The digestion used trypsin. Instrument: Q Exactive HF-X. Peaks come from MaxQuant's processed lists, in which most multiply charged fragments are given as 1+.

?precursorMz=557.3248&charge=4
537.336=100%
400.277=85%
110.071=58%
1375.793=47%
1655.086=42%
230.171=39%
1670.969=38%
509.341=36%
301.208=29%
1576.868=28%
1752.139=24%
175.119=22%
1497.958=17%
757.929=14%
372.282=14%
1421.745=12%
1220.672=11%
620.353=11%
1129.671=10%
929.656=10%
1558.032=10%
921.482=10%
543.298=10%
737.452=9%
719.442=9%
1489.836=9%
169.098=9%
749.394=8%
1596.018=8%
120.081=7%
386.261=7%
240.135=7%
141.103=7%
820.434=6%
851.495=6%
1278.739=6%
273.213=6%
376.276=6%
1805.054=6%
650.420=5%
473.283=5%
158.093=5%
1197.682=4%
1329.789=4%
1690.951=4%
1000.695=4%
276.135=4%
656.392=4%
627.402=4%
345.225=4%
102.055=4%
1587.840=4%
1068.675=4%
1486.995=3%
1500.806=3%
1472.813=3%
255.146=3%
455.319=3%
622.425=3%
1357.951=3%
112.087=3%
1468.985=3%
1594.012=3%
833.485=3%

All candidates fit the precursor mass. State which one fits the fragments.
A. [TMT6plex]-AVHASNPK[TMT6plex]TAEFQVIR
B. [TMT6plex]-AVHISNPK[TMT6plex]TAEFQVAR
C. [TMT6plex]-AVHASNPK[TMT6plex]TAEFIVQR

Option: B; peptide: [TMT6plex]-AVHISNPK[TMT6plex]TAEFQVAR.

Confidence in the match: near certain, 99%
Explained peaks: 537.34 -> b3, 400.28 -> b2, 110.07 -> imm H, 1375.79 -> y10, 230.17 -> intact tag, 509.34 -> a3, 301.21 -> b1, 1576.87 -> y12, 175.12 -> y1, 372.28 -> a2, 620.35 -> y5, 921.48 -> y8, 737.45 -> b5, 719.44 -> b5-18, 1489.84 -> y11, 749.39 -> y6, 120.08 -> imm F, 820.43 -> y7, 851.50 -> b6, 1278.74 -> y9, 273.21 -> a1, 650.42 -> b4, 473.28 -> y4, 158.09 -> y1-17, 276.14 -> int(FQ), 656.39 -> int(SNPK[TMT6plex]), 627.40 -> int(PK[TMT6plex]TA), 345.23 -> y3, 102.06 -> imm E, 1472.81 -> y11-17, 455.32 -> int(PK[TMT6plex]), 622.43 -> a4, 112.09 -> imm R-17, 833.49 -> b6-18